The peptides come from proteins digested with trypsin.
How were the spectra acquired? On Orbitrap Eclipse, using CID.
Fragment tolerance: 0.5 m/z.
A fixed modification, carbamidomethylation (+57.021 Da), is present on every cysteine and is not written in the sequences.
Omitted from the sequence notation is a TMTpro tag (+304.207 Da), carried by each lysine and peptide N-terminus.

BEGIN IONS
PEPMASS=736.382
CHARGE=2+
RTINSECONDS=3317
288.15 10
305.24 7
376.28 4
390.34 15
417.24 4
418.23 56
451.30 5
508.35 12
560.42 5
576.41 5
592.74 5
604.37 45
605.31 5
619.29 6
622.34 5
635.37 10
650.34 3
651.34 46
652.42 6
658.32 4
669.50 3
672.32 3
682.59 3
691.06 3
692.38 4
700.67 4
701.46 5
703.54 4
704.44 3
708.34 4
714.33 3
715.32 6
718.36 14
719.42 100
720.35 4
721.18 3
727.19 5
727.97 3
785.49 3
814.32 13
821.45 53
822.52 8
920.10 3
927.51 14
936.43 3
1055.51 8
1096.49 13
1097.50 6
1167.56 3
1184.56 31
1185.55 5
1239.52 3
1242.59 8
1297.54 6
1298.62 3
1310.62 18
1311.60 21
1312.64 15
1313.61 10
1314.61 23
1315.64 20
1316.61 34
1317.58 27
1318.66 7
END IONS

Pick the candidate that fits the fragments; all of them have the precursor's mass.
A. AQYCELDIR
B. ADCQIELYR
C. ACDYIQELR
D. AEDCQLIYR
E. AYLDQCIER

C - ACDYIQELR. Ion matches (b and y): 5 for A, 6 for B, 13 for C, 5 for D and 6 for E.

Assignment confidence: 99%
Matched peaks:
288.15: y(2)
417.24: y(3)
658.32: y(5)
821.45: y(6)
936.43: y(7)
1096.49: y(8)
376.28: b(1)
651.34: b(3)
814.32: b(4)
927.51: b(5)
1055.51: b(6)
1184.56: b(7)
1297.54: b(8)
1167.56: b(7)-NH3
508.35: a(2)
652.42: b(3) isotope
822.52: y(6) isotope
1097.50: y(8) isotope
1185.55: b(7) isotope
1298.62: b(8) isotope